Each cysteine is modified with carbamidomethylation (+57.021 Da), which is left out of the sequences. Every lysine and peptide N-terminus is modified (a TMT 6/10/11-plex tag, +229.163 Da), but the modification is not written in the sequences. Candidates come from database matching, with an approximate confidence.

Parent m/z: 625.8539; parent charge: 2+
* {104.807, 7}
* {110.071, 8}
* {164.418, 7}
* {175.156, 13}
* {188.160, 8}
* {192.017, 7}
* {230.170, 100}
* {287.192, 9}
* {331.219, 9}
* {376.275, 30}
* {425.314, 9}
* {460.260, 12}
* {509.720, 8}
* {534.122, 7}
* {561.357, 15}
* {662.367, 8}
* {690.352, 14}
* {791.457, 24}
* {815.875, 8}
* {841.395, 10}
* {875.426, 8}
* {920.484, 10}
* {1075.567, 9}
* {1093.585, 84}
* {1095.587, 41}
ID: TETEGQK, highly likely
Mods: only the fixed ones
Mass error: +1.0 ppm
Intensity explained: 48%
Bond coverage: 4 of 6
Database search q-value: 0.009
Observed mass: 1249.693 Da
Residues the ladder does not order: T3-E4, G5-Q6
Peak assignments: y1 376.275, y3 561.357, y5 791.457, y6 920.484, b1 331.219, b2 460.260, b4 690.352, b6 875.426, intact tag 230.170

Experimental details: The sample was prepared from Homo sapiens. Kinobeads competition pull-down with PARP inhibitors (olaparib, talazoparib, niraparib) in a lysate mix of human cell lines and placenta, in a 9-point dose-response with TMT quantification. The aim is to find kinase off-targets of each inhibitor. Experimental condition: material: lysate mix of HEK293, K-562, HepG2 cells and placenta; method: kinobeads pull-down, TMT labelled. The peptides come from proteins digested with trypsin.